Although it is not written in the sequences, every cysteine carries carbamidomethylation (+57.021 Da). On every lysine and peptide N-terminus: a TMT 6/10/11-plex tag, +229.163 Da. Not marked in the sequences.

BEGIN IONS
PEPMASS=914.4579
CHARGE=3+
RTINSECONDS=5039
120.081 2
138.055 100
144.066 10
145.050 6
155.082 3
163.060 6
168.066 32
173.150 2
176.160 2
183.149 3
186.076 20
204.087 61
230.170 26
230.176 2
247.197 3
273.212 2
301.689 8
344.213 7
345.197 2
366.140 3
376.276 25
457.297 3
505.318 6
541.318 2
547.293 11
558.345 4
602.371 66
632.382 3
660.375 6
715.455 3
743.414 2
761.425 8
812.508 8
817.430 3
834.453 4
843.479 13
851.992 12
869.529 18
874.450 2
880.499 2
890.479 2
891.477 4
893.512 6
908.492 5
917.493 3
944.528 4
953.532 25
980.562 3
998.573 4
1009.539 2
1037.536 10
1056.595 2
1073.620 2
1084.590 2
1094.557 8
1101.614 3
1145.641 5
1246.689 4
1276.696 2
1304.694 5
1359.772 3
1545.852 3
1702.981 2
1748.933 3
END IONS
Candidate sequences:
#1 NLTFEGPLPEK carrying about 1038 Da of N-glycan of unsettled composition, 90%
Annotation: oxonium HexNAc fragment = 138.055, y3 = 602.371, oxonium HexNAc = 204.087, oxonium HexNAc-2H2O = 168.066, cleaved tag = 230.170, Y1^2 = 953.532, y1 = 376.276, oxonium HexNAc-H2O = 186.076, y6 = 869.529, Y0^2 = 851.992, oxonium HexNAc fragment = 144.066, y5 = 812.508, y3^2 = 301.689, b1 = 344.213, y2 = 505.318, y8 = 1145.641, b5 = 834.453, y9 = 1246.689, y7 = 998.573, b6 = 891.477, b3 = 558.345, y4 = 715.455, oxonium HexHexNAc = 366.140, b8 = 1101.614, b2 = 457.297, GP internal = 155.082, b5-NH3 = 817.430, y10 = 1359.772, y7-H2O = 980.562, b6-NH3 = 874.450, b3-NH3 = 541.318, imm F = 120.081, Y0 = 1702.981, b8-NH3 = 1084.590, a8 = 1073.620

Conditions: The biological source of the sample is Homo sapiens. Sample details: run type: fraction series; material: cells; fraction: 4. Enzyme: trypsin. Fragmentation was carried out by HCD, with Q Exactive HF as the instrument.